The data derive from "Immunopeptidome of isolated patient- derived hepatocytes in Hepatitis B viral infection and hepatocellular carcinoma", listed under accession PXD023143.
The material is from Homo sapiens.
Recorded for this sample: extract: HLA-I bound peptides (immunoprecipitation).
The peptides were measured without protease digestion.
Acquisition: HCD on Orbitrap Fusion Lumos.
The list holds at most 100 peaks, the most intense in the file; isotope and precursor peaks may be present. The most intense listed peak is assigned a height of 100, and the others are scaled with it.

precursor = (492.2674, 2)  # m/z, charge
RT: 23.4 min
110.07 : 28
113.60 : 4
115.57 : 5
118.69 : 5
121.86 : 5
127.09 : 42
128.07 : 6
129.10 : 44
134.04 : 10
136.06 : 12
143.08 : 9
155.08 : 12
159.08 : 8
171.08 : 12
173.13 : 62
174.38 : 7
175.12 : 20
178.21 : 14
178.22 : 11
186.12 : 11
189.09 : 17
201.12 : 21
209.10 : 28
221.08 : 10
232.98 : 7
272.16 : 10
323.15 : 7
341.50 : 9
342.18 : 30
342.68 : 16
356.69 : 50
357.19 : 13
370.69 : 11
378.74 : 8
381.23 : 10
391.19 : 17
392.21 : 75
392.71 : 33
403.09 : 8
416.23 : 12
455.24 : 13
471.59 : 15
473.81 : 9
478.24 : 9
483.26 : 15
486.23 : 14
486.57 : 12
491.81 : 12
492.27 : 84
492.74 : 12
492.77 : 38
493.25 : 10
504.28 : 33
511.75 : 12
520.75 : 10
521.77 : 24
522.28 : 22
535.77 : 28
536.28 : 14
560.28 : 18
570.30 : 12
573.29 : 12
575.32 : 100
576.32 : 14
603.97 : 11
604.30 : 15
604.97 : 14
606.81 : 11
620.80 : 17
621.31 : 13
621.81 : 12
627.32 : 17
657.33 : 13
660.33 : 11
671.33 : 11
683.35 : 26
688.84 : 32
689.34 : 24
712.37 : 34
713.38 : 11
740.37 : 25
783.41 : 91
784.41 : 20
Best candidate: TVAHAISER
Certainty: 0.99
Alternatives: none
Modified residues: none; Molecular formula: C41H70N14O14; Monoisotopic mass: 982.5196 Da; Precursor error: +0.7 ppm; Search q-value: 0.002; Source protein: SWI/SNF-related matrix-associated actin-dependent regulator of chromatin subfamily A member 2 (SMARCA2, P51531); Measured neutral mass: 982.520 Da
Peak identities: immonium H (110.07); a2 (173.13); y1 (175.12); b2 (201.12); internal-AH (209.10); b3 (272.16); y6 2+ (356.69); y6 2+ 13C (357.19); y3 (391.19); y7 2+ (392.21); y7 2+ 13C (392.71); precursor-H2O 2+ (483.26); precursor 2+ (492.27); precursor 2+ 13C (492.77); y4 (504.28); y5 (575.32); y5 13C (576.32); y6 (712.37); y6 13C (713.38); y7 (783.41); y7 13C (784.41)